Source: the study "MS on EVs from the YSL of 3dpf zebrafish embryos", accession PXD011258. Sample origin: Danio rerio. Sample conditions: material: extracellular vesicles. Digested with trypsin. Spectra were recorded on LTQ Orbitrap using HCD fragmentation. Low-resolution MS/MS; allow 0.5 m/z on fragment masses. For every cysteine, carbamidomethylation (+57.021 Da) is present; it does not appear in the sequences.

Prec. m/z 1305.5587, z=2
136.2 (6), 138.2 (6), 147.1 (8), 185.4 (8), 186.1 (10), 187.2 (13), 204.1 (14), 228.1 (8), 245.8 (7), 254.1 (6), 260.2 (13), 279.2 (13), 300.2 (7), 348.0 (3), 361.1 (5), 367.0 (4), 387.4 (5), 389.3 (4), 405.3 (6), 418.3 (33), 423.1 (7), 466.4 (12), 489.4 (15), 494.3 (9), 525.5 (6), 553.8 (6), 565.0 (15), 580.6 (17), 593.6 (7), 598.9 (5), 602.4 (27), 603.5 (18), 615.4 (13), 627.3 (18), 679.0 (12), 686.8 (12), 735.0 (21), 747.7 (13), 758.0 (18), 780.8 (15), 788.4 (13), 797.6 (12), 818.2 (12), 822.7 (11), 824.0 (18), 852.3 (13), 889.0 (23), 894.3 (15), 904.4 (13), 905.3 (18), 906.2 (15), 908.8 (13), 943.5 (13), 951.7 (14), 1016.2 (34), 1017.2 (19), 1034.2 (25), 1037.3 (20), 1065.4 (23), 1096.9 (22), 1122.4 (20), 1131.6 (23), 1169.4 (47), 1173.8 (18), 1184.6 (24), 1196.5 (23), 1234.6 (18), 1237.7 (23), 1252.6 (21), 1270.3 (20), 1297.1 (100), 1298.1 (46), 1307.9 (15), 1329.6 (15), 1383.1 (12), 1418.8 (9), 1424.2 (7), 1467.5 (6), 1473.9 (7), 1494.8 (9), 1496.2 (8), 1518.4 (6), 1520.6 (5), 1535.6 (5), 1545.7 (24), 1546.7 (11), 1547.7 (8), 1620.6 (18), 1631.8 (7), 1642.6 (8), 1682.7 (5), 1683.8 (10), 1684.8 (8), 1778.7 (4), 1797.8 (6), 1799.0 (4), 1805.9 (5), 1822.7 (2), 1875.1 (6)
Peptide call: YGEDDSFNHGCEFTYADLAGTIK (prob. 99%)
Mods: only the fixed ones
Chemical formula: C114H160N28O41S
Theoretical neutral mass: 2609.1016 Da
Error: +0.5 ppm
Backbone bonds with an ion: 11 of 22
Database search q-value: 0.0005
From protein: Apolipoprotein B-100 (apoba, A0A8N7T7N7)
Neutral mass: 2609.103 Da
Fragment annotation: y1 +K = 147.1, y2 +I = 260.2, y3 +T = 361.1, y4 +G = 418.3, y5 +A = 489.4, y6 +L = 602.4, y8 +AD = 788.4, y14 = 1545.7, y15 +H = 1682.7, y18^2 +SFN = 1016.2, b9 = 1065.4, b10 +G = 1122.4, b15 = 1822.7, b19^2 = 1096.9, y16-H2O = 1778.7, b2-NH3 = 204.1, b14-NH3 = 1642.6, a9 = 1037.3, y14 isotope = 1546.7